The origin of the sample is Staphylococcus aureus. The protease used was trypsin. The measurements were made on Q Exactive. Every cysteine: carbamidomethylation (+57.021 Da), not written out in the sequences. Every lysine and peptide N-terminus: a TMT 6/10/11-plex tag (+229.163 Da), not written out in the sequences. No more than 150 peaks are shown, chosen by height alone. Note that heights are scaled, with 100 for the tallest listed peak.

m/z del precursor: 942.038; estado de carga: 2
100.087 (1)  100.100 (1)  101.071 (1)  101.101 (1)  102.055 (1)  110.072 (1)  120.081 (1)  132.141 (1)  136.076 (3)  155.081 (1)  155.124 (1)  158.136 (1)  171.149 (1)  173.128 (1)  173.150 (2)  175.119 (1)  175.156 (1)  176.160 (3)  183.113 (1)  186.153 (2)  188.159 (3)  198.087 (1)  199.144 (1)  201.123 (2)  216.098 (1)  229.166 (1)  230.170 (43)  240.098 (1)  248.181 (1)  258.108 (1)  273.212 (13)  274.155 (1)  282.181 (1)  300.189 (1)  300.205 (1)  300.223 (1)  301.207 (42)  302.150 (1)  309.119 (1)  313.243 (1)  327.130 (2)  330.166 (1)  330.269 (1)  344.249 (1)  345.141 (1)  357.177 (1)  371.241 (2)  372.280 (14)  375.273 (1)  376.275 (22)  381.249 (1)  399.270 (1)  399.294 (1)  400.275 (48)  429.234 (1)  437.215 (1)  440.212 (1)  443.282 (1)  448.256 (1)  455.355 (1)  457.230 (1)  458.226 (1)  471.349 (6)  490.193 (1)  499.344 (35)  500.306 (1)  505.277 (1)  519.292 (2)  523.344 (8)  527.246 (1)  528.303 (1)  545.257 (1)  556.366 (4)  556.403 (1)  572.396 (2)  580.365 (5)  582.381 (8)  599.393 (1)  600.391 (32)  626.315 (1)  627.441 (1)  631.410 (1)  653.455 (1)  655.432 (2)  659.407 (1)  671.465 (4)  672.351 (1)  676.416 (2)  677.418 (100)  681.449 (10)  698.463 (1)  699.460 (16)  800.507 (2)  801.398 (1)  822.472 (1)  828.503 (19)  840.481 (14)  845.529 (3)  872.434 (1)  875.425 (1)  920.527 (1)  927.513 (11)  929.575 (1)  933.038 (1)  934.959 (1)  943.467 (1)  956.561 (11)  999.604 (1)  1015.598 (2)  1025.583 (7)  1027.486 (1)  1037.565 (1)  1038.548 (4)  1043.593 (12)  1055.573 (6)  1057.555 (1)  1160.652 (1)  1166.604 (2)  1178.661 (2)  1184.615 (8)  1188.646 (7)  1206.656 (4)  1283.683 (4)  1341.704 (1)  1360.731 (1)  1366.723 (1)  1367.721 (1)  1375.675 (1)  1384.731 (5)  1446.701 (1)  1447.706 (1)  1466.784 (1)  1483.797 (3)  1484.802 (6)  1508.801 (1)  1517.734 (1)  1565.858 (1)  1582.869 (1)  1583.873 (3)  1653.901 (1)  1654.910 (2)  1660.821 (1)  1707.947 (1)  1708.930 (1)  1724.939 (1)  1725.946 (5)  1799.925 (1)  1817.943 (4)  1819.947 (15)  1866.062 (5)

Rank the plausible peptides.
AVVTVEQSYPGFK
Confidence in the match: 99%

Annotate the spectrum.
101.071 = immonium Q | 102.055 = immonium E | 120.081 = immonium F | 136.076 = immonium Y | 155.081 = int PG | 171.149 = int VV-CO | 173.128 = int VT-CO | 183.113 = int VT-H2O | 198.087 = int QS-H2O | 199.144 = int VV | 201.123 = int VT | 216.098 = int QS | 230.170 = cleaved tag | 240.098 = int EQ-H2O | 258.108 = int EQ | 273.212 = a1 | 301.207 = b1 | 302.150 = int PGF | 327.130 = int EQS-H2O | 330.166 = int TVE | 345.141 = int EQS | 357.177 = int VEQ | 372.280 = a2 | 376.275 = y1 | 400.275 = b2 | 429.234 = int VTVE | 458.226 = int TVEQ | 471.349 = a3 | 499.344 = b3 | 523.344 = y2 | 572.396 = a4 | 580.365 = y3 | 582.381 = b4-H2O | 600.391 = b4 | 659.407 = y4-H2O | 671.465 = a5 | 677.418 = y4 | 681.449 = b5-H2O | 699.460 = b5 | 800.507 = a6 | 828.503 = b6 | 840.481 = y5 | 927.513 = y6 | 933.038 = p-H2O^2 | 956.561 = b7 | 1015.598 = a8 | 1025.583 = b8-H2O | 1037.565 = y7-H2O | 1038.548 = y7-NH3 | 1043.593 = b8 | 1055.573 = y7 | 1166.604 = y8-H2O | 1178.661 = a9 | 1184.615 = y8 | 1188.646 = b9-H2O | 1206.656 = b9 | 1283.683 = y9 | 1360.731 = b11 | 1366.723 = y10-H2O | 1384.731 = y10 | 1466.784 = y11-NH3 | 1483.797 = y11 | 1582.869 = y12

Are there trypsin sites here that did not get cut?
There are none.

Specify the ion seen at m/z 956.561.
What appears at m/z 956.561 is b7, namely the first 7 residues (AVVTVEQ), charge 1+.

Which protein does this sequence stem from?
Peptidase M20 dimerisation domain-containing protein (QU38_09375, A0AA40JNG5), residues 281 to 293 (shared; other genes: 7).